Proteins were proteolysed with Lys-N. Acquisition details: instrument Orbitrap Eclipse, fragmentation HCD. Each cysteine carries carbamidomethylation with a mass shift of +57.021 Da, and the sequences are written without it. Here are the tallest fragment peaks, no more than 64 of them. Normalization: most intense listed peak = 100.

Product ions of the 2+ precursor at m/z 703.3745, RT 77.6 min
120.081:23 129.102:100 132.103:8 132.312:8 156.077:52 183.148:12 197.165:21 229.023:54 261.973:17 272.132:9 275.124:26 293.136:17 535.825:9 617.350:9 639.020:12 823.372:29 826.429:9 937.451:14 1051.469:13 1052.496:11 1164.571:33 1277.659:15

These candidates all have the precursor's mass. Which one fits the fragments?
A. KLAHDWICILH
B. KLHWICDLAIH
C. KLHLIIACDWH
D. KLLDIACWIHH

Final answer: D, KLLDIACWIHH. b and y ions that find a matching peak: 3 for A, 3 for B, 3 for C and 6 for D.

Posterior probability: 90%
Could also be: KLLGTSADVDIHH (prob. 5%)
Identified fragments for the leading candidate: [(156.077, "y1"), (275.124, "y2-H2O"), (293.136, "y2"), (823.372, "y6"), (1051.469, "y8"), (1164.571, "y9"), (1277.659, "y10")]